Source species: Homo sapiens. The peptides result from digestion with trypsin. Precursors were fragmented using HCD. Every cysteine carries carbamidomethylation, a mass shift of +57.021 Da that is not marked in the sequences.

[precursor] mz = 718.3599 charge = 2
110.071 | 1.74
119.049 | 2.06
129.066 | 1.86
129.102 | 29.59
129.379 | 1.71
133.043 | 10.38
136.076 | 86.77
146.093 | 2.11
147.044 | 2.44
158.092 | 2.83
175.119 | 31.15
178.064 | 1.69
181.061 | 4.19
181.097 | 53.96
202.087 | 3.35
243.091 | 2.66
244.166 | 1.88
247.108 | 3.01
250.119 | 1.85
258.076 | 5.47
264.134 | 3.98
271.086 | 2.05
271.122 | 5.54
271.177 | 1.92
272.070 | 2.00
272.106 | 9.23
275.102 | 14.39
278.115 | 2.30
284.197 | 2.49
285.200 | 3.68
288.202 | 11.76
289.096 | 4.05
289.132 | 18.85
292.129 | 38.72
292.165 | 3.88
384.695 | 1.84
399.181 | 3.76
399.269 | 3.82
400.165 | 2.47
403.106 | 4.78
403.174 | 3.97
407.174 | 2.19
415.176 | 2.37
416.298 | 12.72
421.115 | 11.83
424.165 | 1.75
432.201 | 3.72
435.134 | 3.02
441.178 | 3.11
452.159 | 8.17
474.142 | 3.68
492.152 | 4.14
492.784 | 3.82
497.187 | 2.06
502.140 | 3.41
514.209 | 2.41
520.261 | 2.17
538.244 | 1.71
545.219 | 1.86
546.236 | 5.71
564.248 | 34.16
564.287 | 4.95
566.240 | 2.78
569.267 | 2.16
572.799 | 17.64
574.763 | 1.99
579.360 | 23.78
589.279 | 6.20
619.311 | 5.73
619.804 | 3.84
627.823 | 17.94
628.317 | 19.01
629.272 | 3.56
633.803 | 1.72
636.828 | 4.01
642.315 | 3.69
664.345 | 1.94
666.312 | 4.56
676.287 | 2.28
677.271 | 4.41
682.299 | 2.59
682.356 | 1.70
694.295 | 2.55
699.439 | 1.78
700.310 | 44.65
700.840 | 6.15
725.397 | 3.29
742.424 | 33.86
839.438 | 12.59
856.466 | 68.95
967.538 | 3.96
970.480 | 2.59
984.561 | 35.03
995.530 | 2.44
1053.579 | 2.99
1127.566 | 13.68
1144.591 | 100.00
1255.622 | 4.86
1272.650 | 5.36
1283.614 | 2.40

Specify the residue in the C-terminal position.
R = arginine.

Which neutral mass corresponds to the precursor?
The value is 1434.705 Da, the product of (m/z − 1.00728) and 2.

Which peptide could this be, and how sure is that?
YQCKNYYKLR (near certain, 99%)

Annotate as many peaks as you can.
1144.59 y(8), 136.08 Imm-Y, 856.47 y(6), 292.13 b(2), 984.56 y(7), 742.42 y(5), 175.12 y(1), 579.36 y(4), 628.32 y(9)-NH3^2, 289.13 int. CK, 572.80 y(8)^2, 275.10 b(2)-NH3, 1127.57 y(8)-NH3, 416.30 y(3), 839.44 y(6)-NH3, 288.20 y(2), 133.04 Imm-C(cam), 452.16 b(3), 1272.65 y(9), 564.29 y(8)-NH3^2, 1255.62 y(9)-NH3, 677.27 b(5)-NH3, 289.10 int. QC, 636.83 y(9)^2, 264.13 a(2), 403.17 int. CKN, 967.54 y(7)-NH3, 292.17 int. YK, 492.78 y(7)^2, 399.27 y(3)-NH3, 725.40 y(5)-NH3, 441.18 int. NYY, 435.13 b(3)-NH3, 158.09 y(1)-NH3, 566.24 int. CKNY, 694.30 b(5), 278.12 int. NY, 676.29 b(5)-H2O, 569.27 int. KNYY, 574.76 b(8)^2, 271.18 y(2)-NH3, 250.12 int. NY-CO, 424.17 a(3)

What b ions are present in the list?
b2, b3, b5 and b8.

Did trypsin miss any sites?
No cut occurred after K4 and K8, so the count is 2.

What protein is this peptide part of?
Haptoglobin (HP, P00738), residues 50 to 59.